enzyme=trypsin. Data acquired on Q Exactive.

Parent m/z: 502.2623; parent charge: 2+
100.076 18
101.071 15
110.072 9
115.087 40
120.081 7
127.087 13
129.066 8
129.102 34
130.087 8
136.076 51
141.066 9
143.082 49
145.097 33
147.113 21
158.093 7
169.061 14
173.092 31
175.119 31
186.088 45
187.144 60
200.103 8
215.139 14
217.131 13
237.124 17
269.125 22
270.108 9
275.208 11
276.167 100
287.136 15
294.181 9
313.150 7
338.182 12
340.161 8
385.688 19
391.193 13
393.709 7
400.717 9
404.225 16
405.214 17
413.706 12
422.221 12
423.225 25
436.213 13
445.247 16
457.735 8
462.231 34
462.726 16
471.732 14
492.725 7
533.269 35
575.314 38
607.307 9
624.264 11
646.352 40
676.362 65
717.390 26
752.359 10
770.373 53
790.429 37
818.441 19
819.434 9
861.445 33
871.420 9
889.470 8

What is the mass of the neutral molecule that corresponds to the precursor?
It is 1002.510 Da, since (m/z − 1.00728) × 2 gives that value.

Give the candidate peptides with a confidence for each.
AAGQTLADTR 99%

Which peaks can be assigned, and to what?
101.07 is imm. Q; 115.09 is a2+; 143.08 is b2+; 158.09 is y1-NH3+; 175.12 is y1+; 200.10 is b3+; 269.13 is internal-GQT-H2O; 276.17 is y2+; 287.14 is internal-GQT; 391.19 is y3+; 393.71 is y7-H2O++; 422.22 is y8-H2O++; 457.74 is y9-H2O++; 462.23 is y4+; 575.31 is y5+; 676.36 is y6+; 861.45 is y8+

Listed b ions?
b2 and b3.

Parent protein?
DUF427 domain-containing protein (C7S16_4695, A0AAW9CP17, Burkholderia thailandensis), residues 30 to 39.

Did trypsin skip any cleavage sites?
None present.

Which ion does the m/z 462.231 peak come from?
The ion observed at m/z 462.231 is y4+. It represents the last 4 residues (ADTR), charge 1+.